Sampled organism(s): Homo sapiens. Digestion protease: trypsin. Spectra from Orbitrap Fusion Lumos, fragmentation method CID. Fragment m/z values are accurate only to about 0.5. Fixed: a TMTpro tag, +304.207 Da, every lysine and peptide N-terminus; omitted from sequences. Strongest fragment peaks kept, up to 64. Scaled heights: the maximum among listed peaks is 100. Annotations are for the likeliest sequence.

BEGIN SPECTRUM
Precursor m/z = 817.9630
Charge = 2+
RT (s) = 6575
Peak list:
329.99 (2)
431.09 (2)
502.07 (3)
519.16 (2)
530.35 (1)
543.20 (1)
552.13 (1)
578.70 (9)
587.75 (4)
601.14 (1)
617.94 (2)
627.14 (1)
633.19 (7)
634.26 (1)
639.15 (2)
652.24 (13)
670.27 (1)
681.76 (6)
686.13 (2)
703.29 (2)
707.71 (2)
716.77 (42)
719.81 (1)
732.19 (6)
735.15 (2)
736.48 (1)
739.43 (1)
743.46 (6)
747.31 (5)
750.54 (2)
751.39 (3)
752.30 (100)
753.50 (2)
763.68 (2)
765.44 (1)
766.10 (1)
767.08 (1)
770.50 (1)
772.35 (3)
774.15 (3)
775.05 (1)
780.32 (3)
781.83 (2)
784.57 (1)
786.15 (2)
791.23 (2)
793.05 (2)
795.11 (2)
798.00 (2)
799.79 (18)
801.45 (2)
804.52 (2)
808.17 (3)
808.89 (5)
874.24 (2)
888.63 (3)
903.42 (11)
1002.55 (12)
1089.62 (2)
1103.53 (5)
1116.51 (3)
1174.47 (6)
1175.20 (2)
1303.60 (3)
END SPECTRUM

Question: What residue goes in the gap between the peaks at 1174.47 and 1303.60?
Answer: The match is glutamate (E): gap 129.13, residue mass 129.04.

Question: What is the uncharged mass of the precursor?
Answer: The value is 1633.911 Da, the product of (m/z − 1.00728) and 2.

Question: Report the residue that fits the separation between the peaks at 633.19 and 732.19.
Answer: The gap equals 99.00 and corresponds to valine (V), which has a residue mass of 99.07.

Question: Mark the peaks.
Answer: 1002.55 (b7), 903.42 (b6), 633.19 (y6), 732.19 (y7), 1174.47 (b9), 747.31 (b4), 1103.53 (b8), 808.89 (precursor-H2O 2+), 1116.51 (y11), 1303.60 (b10)

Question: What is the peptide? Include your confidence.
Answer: TIDIGVVTAEEAL, very high

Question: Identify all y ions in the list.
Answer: y6, y7 and y11.

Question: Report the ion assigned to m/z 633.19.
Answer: m/z 633.19 is labelled y6, which refers to the last 6 residues (TAEEAL), charge 1+.

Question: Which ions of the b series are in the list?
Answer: b4, b6, b7, b8, b9 and b10.

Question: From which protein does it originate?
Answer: NADH dehydrogenase [ubiquinone] iron-sulfur protein 2, mitochondrial (NDUFS2, O75306), residues 272 to 284.